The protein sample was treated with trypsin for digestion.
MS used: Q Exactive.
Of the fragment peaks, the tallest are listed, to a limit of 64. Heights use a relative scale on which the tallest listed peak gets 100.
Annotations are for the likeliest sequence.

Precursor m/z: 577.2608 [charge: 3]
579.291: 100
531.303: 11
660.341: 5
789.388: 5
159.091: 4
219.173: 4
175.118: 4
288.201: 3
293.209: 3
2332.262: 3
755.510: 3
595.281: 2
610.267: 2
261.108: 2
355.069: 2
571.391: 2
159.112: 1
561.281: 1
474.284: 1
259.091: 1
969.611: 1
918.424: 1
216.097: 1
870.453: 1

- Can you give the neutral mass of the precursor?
  With 1.00728 as the proton mass, (m/z − 1.00728) × 3 = 1728.761 Da.

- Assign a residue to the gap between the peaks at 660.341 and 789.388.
  Here the gap is 129.047, a match for glutamate (E) with its residue mass of 129.043.

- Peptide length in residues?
  The peptide is 13 residues long.

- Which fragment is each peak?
  159.091 (immonium W), 175.118 (y1), 288.201 (y2), 474.284 (y3), 531.303 (y4), 610.267 (b4), 660.341 (y5), 789.388 (y6), 918.424 (y7)

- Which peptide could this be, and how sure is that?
    FFWEMAEEEGWIR, probability 99%